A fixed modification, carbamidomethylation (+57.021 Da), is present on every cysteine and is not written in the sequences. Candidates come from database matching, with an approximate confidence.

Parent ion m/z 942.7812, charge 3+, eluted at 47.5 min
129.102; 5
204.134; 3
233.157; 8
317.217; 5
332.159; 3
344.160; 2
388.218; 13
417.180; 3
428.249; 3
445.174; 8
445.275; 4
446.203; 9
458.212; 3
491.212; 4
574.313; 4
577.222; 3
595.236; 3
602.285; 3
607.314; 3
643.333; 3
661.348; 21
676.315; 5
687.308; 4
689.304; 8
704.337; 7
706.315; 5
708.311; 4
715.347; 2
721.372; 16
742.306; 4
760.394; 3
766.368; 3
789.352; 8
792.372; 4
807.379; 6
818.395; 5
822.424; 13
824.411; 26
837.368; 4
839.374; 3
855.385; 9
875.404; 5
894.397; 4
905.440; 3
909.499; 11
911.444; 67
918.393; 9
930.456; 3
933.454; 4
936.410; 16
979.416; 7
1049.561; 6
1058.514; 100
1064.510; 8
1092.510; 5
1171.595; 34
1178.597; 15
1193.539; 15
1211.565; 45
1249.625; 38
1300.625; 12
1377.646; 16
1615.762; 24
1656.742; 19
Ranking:
* FKPAYNPYTEPSMEIFSYSEQLGK	firm
Modified residues: none | Molecular formula: C131H188N28O40S | Calculated mass: 2825.3258 Da | Backbone bonds with an ion: 13 of 23 | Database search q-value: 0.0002 | From protein: phenylalanine--tRNA ligase (PPAR00522_LOCUS5821, A0A7S0YCZ8) | Location: 402-425 | Measured neutral mass: 2825.322 Da
Peak annotations: 129.102 = y_1-H2O; 204.134 = y_2; 317.217 = y_3; 332.159 = int(PAY); 428.249 = y_4-NH3; 445.174 = int(EPSM); 445.275 = y_4; 446.203 = int(PAYN); 491.212 = int(PYTE); 574.313 = y_5; 607.314 = b_5; 643.333 = y_6-H2O; 661.348 = y_6; 704.337 = b_6-NH3; 706.315 = int(PAYNPY); 721.372 = b_6; 807.379 = y_7-NH3; 824.411 = y_7; 911.444 = y_8; 1058.514 = y_9; 1064.510 = b_9-H2O; 1171.595 = y_10; 1211.565 = b_10; 1300.625 = y_11; 1377.646 = b_12-H2O; 1615.762 = y_14

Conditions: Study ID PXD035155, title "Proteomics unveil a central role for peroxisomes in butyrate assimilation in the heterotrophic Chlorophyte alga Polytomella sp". The sample comes from Polytomella sp. SAG 198.80. The sample was digested using trypsin. The measurements were made on Q Exactive HF.